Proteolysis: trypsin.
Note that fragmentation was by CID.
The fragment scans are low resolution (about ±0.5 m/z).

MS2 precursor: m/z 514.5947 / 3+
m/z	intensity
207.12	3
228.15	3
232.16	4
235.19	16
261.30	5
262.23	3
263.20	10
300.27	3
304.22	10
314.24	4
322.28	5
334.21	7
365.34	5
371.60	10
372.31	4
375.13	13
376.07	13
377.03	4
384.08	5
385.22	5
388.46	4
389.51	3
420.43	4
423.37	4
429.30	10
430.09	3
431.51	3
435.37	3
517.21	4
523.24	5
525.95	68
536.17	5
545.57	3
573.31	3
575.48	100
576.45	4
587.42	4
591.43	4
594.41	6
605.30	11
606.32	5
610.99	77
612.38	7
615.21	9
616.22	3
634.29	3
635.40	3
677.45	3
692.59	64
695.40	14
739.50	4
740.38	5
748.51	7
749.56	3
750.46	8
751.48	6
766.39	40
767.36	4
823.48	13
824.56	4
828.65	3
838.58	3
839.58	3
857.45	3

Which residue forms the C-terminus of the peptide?
Lysine (K)

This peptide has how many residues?
Peptide length = 14 residues.

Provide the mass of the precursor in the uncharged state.
(m/z − 1.00728) × 3 = 1540.762 Da.

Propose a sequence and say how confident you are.
* GTYAVINPNDHVNK - 99%

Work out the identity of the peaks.
575.48 y10^2+ | 610.99 y11^2+ | 525.95 y9^2+ | 692.59 y12^2+ | 823.48 y7 | 375.13 b4-18 | 605.30 b6 | 304.22 b3-18 | 612.38 y5 | 606.32 b6 M+1 | 322.28 b3 | 261.30 y2 | 824.56 y7 M+1 | 587.42 b6-18